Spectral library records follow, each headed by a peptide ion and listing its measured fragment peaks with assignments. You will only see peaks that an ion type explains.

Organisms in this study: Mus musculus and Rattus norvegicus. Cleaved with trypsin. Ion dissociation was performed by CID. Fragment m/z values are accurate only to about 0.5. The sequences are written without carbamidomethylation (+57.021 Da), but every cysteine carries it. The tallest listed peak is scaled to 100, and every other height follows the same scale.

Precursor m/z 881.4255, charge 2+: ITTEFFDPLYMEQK
386.2 7 y3-H2O
445.2 6 b4
535.2 29 y4
574.3 6 b5-H2O
592.3 7 b5
659.5 8 y10^2
698.3 28 y5
721.4 9 b6-H2O
739.4 6 b6
765.6 50 y12-H2O^2
774.6 14 y12^2
854.3 22 b7
855.3 8 b7 13C
908.5 100 y7
909.5 42 y7 13C
1023.5 84 y8
1024.5 35 y8 13C
1064.5 10 b9
1170.6 71 y9
1171.5 42 y9 13C
1227.6 10 b10
1317.6 30 y10
1358.7 6 b11
1446.6 8 y11
1447.7 7 y11 13C
Match probability: 99%

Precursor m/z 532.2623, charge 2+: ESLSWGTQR
303.1 6 y2
399.2 15 b4-H2O
404.3 8 y3
417.3 9 b4
424.3 10 y7^2
443.3 15 y4-H2O
461.3 100 y4
585.3 8 b5-H2O
603.2 6 b5
629.4 6 y5-H2O
647.4 46 y5
734.4 26 y6
761.4 16 b7
Match probability: 99%